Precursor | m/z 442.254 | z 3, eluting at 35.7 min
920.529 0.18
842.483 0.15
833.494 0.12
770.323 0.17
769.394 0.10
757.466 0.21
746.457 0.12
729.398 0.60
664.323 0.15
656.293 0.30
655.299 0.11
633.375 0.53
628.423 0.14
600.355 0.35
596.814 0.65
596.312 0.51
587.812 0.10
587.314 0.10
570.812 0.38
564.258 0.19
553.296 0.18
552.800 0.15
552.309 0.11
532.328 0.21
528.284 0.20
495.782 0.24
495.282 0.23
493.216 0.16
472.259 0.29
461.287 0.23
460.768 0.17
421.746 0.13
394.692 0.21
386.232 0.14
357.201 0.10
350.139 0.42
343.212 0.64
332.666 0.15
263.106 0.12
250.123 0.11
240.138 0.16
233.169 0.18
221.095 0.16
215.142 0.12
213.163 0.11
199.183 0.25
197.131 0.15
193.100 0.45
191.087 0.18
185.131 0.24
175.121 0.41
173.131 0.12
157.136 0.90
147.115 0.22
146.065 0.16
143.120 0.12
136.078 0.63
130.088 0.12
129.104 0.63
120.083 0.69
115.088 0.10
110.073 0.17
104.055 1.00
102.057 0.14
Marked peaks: y1 = 147.115, y4 = 461.287, y5 = 532.328, y6 = 633.375, y7 = 746.457, y8 = 833.494, y9 = 920.529, y9++ = 460.768, y11++ = 570.812, b2 = 185.131, y1-H2O = 129.104, y1-NH3 = 130.088, a2 = 157.136, Imm-Y = 136.078
Hits:
1. ALGYSSITAGTRK | 0.99
Modified residues: none
Theoretical neutral mass: 1323.7147 Da
Matched intensity: 28%
Backbone bonds with an ion: 8 of 12
Protein: Oxidoreductase (RAK27_09915, A0AAW9K2N1)
Residues: 173-185
Protein's organism: Carnobacterium maltaromaticum
Observed mass: 1323.740 Da
Order not shown by the fragments: A1-L2, G3-Y4, G10-R12
Likely also present: MSDFIEKEPAR, charge 3, m/z 441.56; its peaks: y1 = 175.121, y3 = 343.212, y4 = 472.259, y5 = 600.355, y6 = 729.398, y7 = 842.483

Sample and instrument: Sample details: material: bacterial cells; medium: meat simulation medium; time: exponential growth phase. Protease for the digest: trypsin. MS instrument: Q Exactive HF-X | fragmentation: HCD.